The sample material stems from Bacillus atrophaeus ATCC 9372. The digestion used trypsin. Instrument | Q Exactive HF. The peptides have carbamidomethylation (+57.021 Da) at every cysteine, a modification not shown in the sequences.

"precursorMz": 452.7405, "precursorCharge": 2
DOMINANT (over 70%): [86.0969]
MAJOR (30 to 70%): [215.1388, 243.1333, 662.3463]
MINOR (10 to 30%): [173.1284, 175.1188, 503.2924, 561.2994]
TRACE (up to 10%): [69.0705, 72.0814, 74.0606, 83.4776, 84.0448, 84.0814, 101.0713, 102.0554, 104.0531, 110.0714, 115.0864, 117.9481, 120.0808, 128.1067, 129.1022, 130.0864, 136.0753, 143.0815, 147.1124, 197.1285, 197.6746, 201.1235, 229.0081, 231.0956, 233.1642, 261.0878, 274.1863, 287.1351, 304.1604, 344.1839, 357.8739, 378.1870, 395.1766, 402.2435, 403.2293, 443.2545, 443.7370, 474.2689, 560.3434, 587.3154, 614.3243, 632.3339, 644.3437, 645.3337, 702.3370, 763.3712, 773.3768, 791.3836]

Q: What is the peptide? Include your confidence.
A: IETSAVER, probability 0.99

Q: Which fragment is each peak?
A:
72.0814 imm V
74.0606 imm T
84.0448 imm E-H2O
86.0969 imm L/I
102.0554 imm E
175.1188 y(1)
215.1388 a(2)
231.0956 internal-ET
243.1333 b(2)
287.1351 y(2)-NH3
304.1604 y(2)
344.1839 b(3)
403.2293 y(3)
443.7370 prec-H2O(2+)
474.2689 y(4)
561.2994 y(5)
662.3463 y(6)
773.3768 y(7)-H2O
791.3836 y(7)
Likely co-fragmented peptide: AAMETGVAR/2 at m/z 453.23, with b(2) 143.0815, y(4) 402.2435, y(5) 503.2924, y(6) 632.3339, y(7) 763.3712